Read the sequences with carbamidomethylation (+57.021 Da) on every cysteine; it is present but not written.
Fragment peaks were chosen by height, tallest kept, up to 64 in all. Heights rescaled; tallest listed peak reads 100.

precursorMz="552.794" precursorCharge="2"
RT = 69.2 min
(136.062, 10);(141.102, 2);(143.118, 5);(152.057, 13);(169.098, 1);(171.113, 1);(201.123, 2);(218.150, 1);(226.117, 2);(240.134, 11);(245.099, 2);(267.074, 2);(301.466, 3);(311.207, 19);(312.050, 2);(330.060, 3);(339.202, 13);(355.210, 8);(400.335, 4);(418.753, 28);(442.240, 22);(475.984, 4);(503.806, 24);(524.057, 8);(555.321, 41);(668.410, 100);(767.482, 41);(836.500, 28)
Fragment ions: 218.150 y(2) +AK; 355.210 y(3) +H; 442.240 y(4) +S; 555.321 y(5) +L; 668.410 y(6) +L; 767.482 y(7) +V; 171.113 b(2) +GL; 201.123 y(2)-NH3; 836.500 y(8)-H3PO4; 418.753 y(8)-H3PO4++; 240.134 b(3)-H3PO4; 339.202 b(4)-H3PO4; 143.118 a(2); 503.806 precursor-H3PO4++; 267.074 int S(ph)V
Assignment: GLS(ph)VLLSHAK
Match probability: 99%
PTMs: phosphorylation on S3
Molecular formula: C46H82N13O16P
Calculated monoisotopic mass: 1103.5740 Da
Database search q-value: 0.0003
Protein: Transmembrane glycoprotein NMB (Gpnmb, Q99P91)
Protein positions: 544-553
Species: Mus musculus
Neutral mass: 1103.573 Da

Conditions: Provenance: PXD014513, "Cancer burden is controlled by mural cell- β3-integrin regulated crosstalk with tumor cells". The sample derives from Mus musculus. The study asks how beta3-integrin on mural cells (pericytes) controls paracrine crosstalk with tumor cells. Phosphoproteomes were compared between wild-type and beta3-integrin-null pericytes, and between B16F0 melanoma cells treated for 24 hours with conditioned medium from wild-type or beta3-integrin-null pericytes. Conditions of this sample: extract: TiO2 phosphopeptide enrichment. The proteins had been digested by trypsin. The spectra were recorded on Q Exactive Plus.